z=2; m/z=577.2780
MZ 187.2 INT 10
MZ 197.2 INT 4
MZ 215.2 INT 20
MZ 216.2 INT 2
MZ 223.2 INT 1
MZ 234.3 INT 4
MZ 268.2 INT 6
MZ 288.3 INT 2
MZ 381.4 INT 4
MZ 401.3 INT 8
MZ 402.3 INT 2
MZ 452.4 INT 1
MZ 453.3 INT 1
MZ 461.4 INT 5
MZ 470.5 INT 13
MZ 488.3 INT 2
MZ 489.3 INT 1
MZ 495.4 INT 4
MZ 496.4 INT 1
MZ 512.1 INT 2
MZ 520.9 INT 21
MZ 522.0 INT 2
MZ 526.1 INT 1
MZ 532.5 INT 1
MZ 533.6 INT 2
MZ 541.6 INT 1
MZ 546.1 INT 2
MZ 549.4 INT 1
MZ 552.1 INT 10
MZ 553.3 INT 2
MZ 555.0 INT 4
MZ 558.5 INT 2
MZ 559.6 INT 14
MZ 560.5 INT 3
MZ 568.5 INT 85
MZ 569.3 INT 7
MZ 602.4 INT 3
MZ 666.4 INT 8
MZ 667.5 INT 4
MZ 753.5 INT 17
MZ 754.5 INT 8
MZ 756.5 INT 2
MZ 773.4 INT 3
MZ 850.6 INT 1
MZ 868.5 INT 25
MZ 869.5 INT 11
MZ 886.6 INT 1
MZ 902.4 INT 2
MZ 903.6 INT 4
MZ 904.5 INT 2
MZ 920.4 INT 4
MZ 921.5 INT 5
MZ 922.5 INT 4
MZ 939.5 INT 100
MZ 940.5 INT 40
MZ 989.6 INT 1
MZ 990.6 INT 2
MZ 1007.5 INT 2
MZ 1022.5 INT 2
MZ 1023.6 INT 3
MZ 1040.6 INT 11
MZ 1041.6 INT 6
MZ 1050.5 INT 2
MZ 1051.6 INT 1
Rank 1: ITADSNGNFSK (0.99)
Modified residues: none
Elemental formula: C48H76N14O19
Error: +0.3 ppm
Cleavages seen: 10 of 10
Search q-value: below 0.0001
Peak identities:
- y(2), 234.3
- y(3), 381.4
- y(4), 495.4
- y(6), 666.4
- y(7), 753.5
- y(8), 868.5
- y(9), 939.5
- y(9)^2+, 470.5
- y(10), 1040.6
- y(10)^2+, 520.9
- b(2), 215.2
- b(4), 401.3
- b(5), 488.3
- b(6), 602.4
- b(8), 773.4
- b(9), 920.4
- b(10), 1007.5
- y(9)-H2O, 921.5
- y(10)-NH3, 1023.6
- b(2)-H2O, 197.2
- b(3)-H2O, 268.2
- b(8)-NH3, 756.5
- b(9)-NH3, 903.6
- a(2), 187.2
- precursor-H2O^2+, 568.5
- b(4) iso1, 402.3
- y(4) iso1, 496.4
- y(6) iso1, 667.5
- y(7) iso1, 754.5
- y(8) iso1, 869.5
- b(9)-NH3 iso1, 904.5
- y(9) iso1, 940.5
- y(10) iso1, 1041.6

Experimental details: Organisms in this study: Bathymodiolus thermophilus and Bathymodiolus azoricus. Sample conditions: material: gill tissue. Digested with trypsin. Fragment m/z values are accurate only to about 0.5.